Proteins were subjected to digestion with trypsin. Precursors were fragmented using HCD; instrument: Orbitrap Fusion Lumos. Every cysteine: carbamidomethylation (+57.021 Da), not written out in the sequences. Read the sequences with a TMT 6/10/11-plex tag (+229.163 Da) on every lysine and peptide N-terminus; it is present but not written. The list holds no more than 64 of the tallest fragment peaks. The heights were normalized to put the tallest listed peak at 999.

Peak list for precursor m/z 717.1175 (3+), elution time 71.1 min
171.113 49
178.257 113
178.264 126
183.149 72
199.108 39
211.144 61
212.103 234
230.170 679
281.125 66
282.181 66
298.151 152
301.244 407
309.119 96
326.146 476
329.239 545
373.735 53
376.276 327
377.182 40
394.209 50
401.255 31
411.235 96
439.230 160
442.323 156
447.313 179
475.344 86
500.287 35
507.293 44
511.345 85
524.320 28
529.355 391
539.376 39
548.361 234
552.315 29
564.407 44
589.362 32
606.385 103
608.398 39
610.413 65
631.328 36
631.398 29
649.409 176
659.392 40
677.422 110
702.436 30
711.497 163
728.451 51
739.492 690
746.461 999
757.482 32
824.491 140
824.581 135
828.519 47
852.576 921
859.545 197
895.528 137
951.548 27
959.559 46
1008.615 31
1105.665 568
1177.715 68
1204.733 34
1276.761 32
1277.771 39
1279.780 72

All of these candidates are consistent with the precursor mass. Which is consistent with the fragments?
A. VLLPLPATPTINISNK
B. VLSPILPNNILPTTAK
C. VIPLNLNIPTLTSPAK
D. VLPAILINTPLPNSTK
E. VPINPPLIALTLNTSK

It is B, VLSPILPNNILPTTAK.

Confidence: 99%
Labelled peaks: {"int PT-CO": 171.11, "int PI-CO": 183.15, "int PT": 199.11, "int PI": 211.14, "int PN": 212.10, "tag ion": 230.17, "a1": 301.24, "int PNN": 326.15, "b1": 329.24, "y5++": 373.74, "y1": 376.28, "int LPNN": 439.23, "b2": 442.32, "y2": 447.31, "b3-H2O": 511.35, "b3": 529.36, "y3": 548.36, "int PNNIL": 552.32, "b4-H2O": 608.40, "y4-H2O": 631.40, "y4": 649.41, "a5": 711.50, "y5-H2O": 728.45, "b5": 739.49, "y5": 746.46, "a6": 824.58, "b6": 852.58, "y6": 859.55, "b9": 1177.72}